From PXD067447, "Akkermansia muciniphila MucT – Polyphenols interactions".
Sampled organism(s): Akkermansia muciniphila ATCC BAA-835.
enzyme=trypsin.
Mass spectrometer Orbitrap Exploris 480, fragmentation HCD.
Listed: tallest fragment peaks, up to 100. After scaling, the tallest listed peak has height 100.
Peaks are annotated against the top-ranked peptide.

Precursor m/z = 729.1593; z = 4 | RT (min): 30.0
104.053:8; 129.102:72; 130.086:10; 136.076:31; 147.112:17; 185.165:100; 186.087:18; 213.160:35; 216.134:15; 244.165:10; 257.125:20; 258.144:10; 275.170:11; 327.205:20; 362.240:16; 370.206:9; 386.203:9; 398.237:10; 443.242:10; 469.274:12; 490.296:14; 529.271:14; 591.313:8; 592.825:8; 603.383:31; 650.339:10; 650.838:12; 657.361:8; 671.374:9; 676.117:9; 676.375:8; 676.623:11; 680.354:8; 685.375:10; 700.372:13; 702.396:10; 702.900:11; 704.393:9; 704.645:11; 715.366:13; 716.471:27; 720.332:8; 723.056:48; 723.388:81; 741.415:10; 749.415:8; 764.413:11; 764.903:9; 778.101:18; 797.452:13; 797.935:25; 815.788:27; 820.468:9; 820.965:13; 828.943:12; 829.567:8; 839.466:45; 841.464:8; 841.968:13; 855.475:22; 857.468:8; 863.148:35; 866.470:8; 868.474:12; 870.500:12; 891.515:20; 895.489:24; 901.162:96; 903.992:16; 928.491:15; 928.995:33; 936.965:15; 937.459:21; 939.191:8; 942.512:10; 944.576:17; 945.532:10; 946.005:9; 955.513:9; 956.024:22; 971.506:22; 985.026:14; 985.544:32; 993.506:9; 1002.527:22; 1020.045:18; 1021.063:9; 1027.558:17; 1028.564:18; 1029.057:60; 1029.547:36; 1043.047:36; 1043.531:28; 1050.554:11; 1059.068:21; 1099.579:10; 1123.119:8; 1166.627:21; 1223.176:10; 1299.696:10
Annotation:
129.102,y1-H2O
130.086,y1-NH3
136.076,Y immonium
147.112,y1
185.165,a2
186.087,NA internal
213.160,b2
216.134,SK internal
257.125,NAA internal
327.205,b3
362.240,y3
370.206,INAA internal
386.203,LNSA internal
398.237,b4
469.274,b5
490.296,y4
603.383,y5
657.361,b20^3
676.117,y26^4
702.396,y13^2
702.900,y13^2 M+1
704.393,y27^4
704.645,y27^4 M+1
716.471,y6
778.101,y22^3
815.788,y23^3
828.943,y15-H2O^2
829.567,y7
839.466,y24^3
857.468,y16-H2O^2
863.148,y25^3
866.470,y16^2
868.474,b18^2
895.489,b19-NH3^2
901.162,y26^3
903.992,b19^2
944.576,y8
985.544,b20^2
993.506,y19-H2O^2
1002.527,y19^2
1043.047,b21^2
1050.554,y20-NH3^2
1059.068,y20^2
1099.579,b22^2
1123.119,y21^2
1166.627,y22^2
1223.176,y23^2
Proposed peptides:
#1 VINAAISKLNSAGRDPGAAYDLLIQSKK: confident
Chemical formula: C128H217N37O40 | Monoisotopic mass: 2912.6084 Da | Error: -0.1 ppm | Explained intensity: 54% | Bond coverage: 20 of 27 | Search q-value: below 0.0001 | Protein's organism: Akkermansia muciniphila | Observed mass: 2912.608 Da